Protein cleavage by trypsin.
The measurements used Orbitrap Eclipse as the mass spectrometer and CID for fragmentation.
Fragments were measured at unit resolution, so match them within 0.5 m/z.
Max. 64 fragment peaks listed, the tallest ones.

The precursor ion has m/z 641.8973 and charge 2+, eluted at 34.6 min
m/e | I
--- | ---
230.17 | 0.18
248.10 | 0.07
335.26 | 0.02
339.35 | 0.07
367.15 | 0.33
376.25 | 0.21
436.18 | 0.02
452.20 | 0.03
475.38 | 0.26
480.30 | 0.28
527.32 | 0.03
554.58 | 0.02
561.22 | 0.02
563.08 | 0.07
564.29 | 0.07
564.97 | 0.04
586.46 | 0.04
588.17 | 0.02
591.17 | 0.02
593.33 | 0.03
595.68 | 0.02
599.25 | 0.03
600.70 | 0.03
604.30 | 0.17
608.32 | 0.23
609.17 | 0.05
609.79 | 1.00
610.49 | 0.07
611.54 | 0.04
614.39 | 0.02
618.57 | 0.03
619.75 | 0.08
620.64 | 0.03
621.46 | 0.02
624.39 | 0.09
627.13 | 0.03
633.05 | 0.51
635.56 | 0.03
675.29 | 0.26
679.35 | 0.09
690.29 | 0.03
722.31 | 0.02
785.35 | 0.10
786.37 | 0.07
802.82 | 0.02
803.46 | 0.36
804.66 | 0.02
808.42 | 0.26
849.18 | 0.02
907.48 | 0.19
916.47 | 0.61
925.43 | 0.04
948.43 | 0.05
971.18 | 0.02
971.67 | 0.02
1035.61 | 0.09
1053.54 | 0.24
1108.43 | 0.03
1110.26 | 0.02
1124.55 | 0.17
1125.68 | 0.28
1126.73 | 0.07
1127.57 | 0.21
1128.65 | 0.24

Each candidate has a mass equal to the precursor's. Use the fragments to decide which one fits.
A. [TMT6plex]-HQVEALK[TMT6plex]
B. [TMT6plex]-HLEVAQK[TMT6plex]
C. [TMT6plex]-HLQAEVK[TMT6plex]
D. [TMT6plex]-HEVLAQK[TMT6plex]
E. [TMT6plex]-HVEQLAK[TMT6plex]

Answer: C, [TMT6plex]-HLQAEVK[TMT6plex].

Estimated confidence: 0.99
Peak annotations:
* 376.25 = y(1)+
* 475.38 = y(2)+
* 604.30 = y(3)+
* 675.29 = y(4)+
* 803.46 = y(5)+
* 916.47 = y(6)+
* 367.15 = b(1)+
* 480.30 = b(2)+
* 608.32 = b(3)+
* 679.35 = b(4)+
* 808.42 = b(5)+
* 907.48 = b(6)+
* 785.35 = y(5)-H2O+
* 452.20 = a(2)+
* 633.05 = p-H2O++
* 609.17 = b(3)+ iso1